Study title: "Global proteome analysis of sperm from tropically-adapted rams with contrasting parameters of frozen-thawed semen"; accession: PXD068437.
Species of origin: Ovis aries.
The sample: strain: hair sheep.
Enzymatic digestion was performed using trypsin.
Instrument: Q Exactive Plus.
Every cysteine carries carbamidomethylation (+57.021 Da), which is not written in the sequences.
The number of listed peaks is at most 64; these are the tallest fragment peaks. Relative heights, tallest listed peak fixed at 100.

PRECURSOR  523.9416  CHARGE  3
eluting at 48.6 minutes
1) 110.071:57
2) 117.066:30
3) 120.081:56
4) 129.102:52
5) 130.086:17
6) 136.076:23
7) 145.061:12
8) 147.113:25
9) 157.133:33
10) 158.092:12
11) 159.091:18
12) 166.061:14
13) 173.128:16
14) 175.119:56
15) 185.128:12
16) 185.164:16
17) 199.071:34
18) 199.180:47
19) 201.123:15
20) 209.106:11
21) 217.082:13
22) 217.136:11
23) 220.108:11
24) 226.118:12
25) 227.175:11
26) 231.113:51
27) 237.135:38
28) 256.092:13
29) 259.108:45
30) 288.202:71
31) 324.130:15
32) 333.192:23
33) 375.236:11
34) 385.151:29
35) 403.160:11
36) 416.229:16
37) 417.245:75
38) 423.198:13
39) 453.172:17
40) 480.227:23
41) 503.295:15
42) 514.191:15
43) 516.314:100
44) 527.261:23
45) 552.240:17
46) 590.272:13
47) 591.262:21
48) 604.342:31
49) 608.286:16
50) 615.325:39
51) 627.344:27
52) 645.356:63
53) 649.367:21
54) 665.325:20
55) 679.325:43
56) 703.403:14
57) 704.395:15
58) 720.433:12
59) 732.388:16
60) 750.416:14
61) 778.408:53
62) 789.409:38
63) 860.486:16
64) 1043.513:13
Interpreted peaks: 147.113 [y1 +K]; 333.192 [y2 +W]; 480.227 [y3 +M(ox)]; 608.286 [y4 +Q]; 679.325 [y5 +A]; 227.175 [b2 +LI]; 649.367 [b6]; 778.408 [b7 +E]; 129.102 [y1-H2O]; 130.086 [y1-NH3]; 416.229 [y3-CH4SO]; 590.272 [y4-H2O]; 591.262 [y4-NH3]; 615.325 [y5-CH4SO]; 1043.513 [y9-CH4SO]; 199.180 [a2]; 750.416 [a7]; 324.130 [int. HAD]; 423.198 [int. VHAD]; 453.172 [int. HADE]; 110.071 [imm(H)]; 159.091 [imm(W)]
Proposed peptide: LIVHADELAQM(ox)WK
Confidence in the match: 0.99
Modified residues: oxidation on M11 | Formula: C71H112N18O20S | Precursor neutral mass: 1568.803 Da | Order taken from the database: V3-D6